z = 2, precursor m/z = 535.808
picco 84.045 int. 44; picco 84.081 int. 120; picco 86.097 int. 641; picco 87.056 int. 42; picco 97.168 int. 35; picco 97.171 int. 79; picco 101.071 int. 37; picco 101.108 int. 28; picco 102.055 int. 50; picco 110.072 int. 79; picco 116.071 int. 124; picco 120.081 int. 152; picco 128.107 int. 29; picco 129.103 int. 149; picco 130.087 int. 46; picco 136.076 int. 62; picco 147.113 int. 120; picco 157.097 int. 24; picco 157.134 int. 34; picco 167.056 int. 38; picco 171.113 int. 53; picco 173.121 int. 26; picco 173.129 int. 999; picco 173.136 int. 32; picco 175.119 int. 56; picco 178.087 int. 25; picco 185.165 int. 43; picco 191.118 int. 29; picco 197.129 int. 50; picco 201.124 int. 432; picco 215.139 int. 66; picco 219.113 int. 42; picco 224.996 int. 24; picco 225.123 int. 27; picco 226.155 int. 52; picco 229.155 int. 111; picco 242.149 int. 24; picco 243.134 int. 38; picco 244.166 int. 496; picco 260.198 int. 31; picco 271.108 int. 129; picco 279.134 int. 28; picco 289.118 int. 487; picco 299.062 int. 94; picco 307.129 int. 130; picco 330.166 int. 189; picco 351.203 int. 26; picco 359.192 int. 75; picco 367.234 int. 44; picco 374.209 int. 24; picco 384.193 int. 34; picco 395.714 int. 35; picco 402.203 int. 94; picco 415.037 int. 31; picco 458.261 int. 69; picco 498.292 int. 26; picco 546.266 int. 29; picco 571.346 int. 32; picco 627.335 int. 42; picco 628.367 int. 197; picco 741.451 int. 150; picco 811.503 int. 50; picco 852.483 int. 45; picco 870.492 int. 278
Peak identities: 84.045: immonium E-H2O, 84.081: immonium K-NH3, 86.097: immonium L/I, 101.108: immonium K, 102.055: immonium E, 129.103: y1-H2O, 130.087: y1-NH3, 147.113: y1, 171.113: IG internal, 173.129: a2, 201.124: b2, 215.139: IE-CO internal, 225.123: IE-H2O internal, 226.155: y2-H2O, 243.134: IE internal, 244.166: y2, 330.166: b3, 359.192: y3, 458.261: y4, 571.346: y5, 628.367: y6, 741.451: y7, 852.483: y8-H2O, 870.492: y8
First choice: SIEIGLVDPK (99%)
PTMs: none
Formula: C48H83N11O16
Calculated mass: 1069.6019 Da
Matched intensity: 63%
Backbone bonds with an ion: 8 of 9
Source protein: Short stop, isoform H (shot, A1Z9J3)
Species: Drosophila melanogaster
Order not shown by the fragments: S1-I2

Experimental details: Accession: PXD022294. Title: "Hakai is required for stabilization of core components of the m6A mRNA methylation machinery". This one is from Drosophila melanogaster. Sample conditions: strain: S2R+; material: cells; genotype: control knockdown (lacZ dsRNA). Digestion enzyme: trypsin. Precursors were fragmented using HCD; instrument: Q Exactive Plus.